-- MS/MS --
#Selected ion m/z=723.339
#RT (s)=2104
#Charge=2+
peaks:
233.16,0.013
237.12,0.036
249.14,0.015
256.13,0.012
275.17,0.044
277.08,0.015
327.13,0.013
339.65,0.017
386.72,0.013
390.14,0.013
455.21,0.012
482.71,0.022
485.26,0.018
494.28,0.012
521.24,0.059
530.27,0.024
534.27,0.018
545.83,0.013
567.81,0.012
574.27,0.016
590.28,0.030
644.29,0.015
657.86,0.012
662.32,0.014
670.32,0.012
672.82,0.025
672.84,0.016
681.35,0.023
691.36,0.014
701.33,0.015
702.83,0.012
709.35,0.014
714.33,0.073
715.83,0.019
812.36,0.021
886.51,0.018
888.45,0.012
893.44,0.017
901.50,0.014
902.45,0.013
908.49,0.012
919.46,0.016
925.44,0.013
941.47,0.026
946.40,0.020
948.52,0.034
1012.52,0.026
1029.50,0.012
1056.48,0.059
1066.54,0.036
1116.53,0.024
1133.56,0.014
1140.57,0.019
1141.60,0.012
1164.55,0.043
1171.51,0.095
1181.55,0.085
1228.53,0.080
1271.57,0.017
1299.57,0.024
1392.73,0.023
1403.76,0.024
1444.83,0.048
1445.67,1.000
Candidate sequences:
- TYDFERLMDGAK [0.99]
Molecular formula: C63H96N16O21S
Theoretical neutral mass: 1444.6657 Da
Bond coverage: 10 of 11
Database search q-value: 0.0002
Protein's organism: Escherichia coli
Neutral mass: 1444.663 Da
Cleavage: one end was not made by the enzyme
Order not fixed by the main ion series: E5-R6
Ion assignments: y3 (275.17), y5 (521.24), y8 (919.46), y9 (1066.54), y10 (1181.55), y11++ (672.82), b6 (812.36), b7 (925.44), b8 (1056.48), b9 (1171.51), b10 (1228.53), b11 (1299.57), y8-NH3 (902.45), y10-NH3 (1164.55), a2 (237.12), a11 (1271.57), prec-H2O++ (714.33), prec (1445.67), int(ERLM) (530.27)

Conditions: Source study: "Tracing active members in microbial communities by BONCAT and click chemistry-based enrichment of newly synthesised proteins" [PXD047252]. Species listed for the study: Saccharomyces cerevisiae and Escherichia coli str. K-12 substr. W3110. Sample conditions: extract: newly synthesised protein eluate (amino acid-blocked streptavidin beads). Peptides were produced with trypsin as the protease. Instrument used: Bruker Daltonics timsTOF series.